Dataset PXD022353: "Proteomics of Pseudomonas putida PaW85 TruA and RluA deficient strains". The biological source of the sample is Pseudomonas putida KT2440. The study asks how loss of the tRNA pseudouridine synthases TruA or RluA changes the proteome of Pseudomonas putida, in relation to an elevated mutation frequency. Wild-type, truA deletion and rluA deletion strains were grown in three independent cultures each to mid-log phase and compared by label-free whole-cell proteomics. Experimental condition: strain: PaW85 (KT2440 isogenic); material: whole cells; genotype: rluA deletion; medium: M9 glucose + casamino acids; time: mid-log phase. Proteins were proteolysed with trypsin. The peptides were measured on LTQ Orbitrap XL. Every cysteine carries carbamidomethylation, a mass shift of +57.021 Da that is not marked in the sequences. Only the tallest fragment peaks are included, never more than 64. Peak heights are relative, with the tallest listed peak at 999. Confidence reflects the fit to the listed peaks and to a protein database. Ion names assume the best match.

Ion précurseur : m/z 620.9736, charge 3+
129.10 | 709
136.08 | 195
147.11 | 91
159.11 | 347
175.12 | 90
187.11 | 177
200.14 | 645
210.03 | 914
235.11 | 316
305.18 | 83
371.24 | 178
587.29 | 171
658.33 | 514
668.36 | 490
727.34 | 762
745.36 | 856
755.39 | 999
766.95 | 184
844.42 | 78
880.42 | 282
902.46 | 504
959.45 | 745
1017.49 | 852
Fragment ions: y1-18 (129.10); y1 (147.11); internal SV-28 (159.11); internal SV (187.11); internal FS (235.11); b5 (587.29); b6 (658.33); y6 (668.36); b7-18 (727.34); b7 (745.36); y7 (755.39); b8 (844.42); y8 (902.46); b9 (959.45); y9 (1017.49)
Matches:
- NRTQSASVDFSSTSFVK (confident)
Modifications: none
Chemical formula: C79H125N23O29
Mass error: -1.3 ppm
Backbone bonds with an ion: 8 of 16
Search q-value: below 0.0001
From protein: UDP-3-O-acyl-N-acetylglucosamine deacetylase (lpxC, Q88N71)
Location: 167-183
Species: Pseudomonas putida
Observed mass: 1859.899 Da
Stretches of unproven order: N1-S5, S12-V16